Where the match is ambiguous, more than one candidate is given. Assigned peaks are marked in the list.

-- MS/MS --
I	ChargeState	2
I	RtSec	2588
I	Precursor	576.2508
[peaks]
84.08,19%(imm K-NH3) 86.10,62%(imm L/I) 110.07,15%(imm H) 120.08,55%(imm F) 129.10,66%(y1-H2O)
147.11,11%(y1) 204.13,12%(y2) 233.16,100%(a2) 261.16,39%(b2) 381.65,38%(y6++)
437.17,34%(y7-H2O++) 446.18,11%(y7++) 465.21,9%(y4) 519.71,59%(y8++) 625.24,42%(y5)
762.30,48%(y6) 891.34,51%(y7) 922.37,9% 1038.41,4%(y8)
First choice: LFEHC[Carbamidomethyl]C[Carbamidomethyl]TGK, probability 99%
Modified residues: carbamidomethylation on C5 and carbamidomethylation on C6; Calculated mass: 1150.4900 Da; Mass error: -2.5 ppm; Intensity explained: 99%; Backbone bonds with an ion: 7 of 8; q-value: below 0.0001; From protein: Type VI secretion system effector, Hcp1 family (PP_3089, Q88IB0); Location: 79-87; Precursor neutral mass: 1150.487 Da

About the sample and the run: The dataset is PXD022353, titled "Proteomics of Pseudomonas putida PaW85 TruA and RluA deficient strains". The sample was taken from Pseudomonas putida KT2440. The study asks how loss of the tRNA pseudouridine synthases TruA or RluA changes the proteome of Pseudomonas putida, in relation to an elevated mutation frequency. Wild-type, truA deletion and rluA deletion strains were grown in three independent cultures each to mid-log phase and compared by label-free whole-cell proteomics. Experimental condition: strain: PaW85 (KT2440 isogenic); material: whole cells; genotype: rluA deletion; medium: M9 glucose + casamino acids; time: mid-log phase. The digestion used trypsin. The experiment used LTQ Orbitrap XL as its mass spectrometer.